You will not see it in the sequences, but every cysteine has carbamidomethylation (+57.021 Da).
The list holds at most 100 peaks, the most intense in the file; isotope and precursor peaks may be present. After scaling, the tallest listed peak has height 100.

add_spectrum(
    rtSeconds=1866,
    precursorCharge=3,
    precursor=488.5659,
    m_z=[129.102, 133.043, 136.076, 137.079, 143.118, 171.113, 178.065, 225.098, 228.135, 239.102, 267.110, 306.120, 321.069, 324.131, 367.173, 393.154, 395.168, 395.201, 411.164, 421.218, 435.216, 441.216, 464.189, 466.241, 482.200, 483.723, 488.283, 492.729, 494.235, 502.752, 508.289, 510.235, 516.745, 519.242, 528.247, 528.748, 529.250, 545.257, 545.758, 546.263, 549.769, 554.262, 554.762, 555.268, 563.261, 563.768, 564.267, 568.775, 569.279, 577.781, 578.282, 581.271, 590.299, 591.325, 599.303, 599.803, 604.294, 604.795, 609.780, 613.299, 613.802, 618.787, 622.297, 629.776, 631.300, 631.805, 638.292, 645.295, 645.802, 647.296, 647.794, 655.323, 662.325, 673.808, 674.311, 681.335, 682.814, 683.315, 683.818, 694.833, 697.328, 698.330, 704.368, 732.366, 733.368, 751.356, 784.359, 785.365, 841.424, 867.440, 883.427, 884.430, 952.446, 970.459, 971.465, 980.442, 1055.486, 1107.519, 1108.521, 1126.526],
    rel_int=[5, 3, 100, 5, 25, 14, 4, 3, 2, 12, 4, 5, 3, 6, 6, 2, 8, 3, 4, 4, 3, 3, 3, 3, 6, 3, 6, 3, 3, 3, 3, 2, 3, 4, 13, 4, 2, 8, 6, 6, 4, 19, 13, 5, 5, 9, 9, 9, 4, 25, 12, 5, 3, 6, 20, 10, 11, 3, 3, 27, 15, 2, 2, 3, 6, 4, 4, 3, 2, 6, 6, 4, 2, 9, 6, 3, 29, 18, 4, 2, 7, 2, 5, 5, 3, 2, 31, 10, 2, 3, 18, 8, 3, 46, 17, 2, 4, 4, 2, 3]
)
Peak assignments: 239.102 = y2 +YG, 697.328 = y7, 784.359 = y8 +S, 883.427 = y9 +V, 970.459 = y10 +S, 1107.519 = y11 +H, 554.262 = y11^2+, 618.787 = y12^2+ +E, 647.296 = y13^2+ +G, 682.814 = y14^2+ +A, 171.113 = b2 +VA, 228.135 = b3 +G, 494.235 = b5 +EH, 581.271 = b6 +S, 577.781 = b12^2+, 613.299 = b13^2+ +A, 694.833 = b14^2+ +Y, 622.297 = y6-H2O, 952.446 = y10-H2O, 545.257 = y11-H2O^2+, 609.780 = y12-H2O^2+, 638.292 = y13-H2O^2+, 673.808 = y14-H2O^2+, 563.261 = b6-H2O, 662.325 = b7-H2O, 568.775 = b12-H2O^2+, 604.294 = b13-H2O^2+, 143.118 = a2, 466.241 = a5, 225.098 = internal HS, 267.110 = internal EH, 306.120 = internal GEH-H2O, 324.131 = internal GEH, 395.168 = internal AGEH, 411.164 = internal GEHS, 136.076 = imm(Y), 137.079 = imm(Y) 13C, 545.758 = y11-H2O^2+ 13C, 546.263 = y11-H2O^2+ 13C2, 554.762 = y11^2+ 13C, 555.268 = y11^2+ 13C2, 569.279 = b12-H2O^2+ 13C, 578.282 = b12^2+ 13C, 604.795 = b13-H2O^2+ 13C, 613.802 = b13^2+ 13C, 647.794 = y13^2+ 13C, 674.311 = y14-H2O^2+ 13C, 683.315 = y14^2+ 13C, 683.818 = y14^2+ 13C2, 698.330 = y7 13C, 785.365 = y8 13C, 884.430 = y9 13C, 971.465 = y10 13C, 1108.521 = y11 13C
Rank 1: VAGEHSVSGRSSAYG
Est. probability: 99%
Next best: nothing close
Mods: none | Chemical formula: C60H94N20O23 | Precursor mass error: -2.9 ppm | Share of listed intensity explained: 74% | Bond coverage: 11 of 14 | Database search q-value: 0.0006 | Precursor neutral mass: 1462.676 Da | Termini: one end was not made by the enzyme | Order taken from the database: G9-S12

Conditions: Digestion was done with Asp-N. Instrument: Orbitrap Exploris 480, HCD.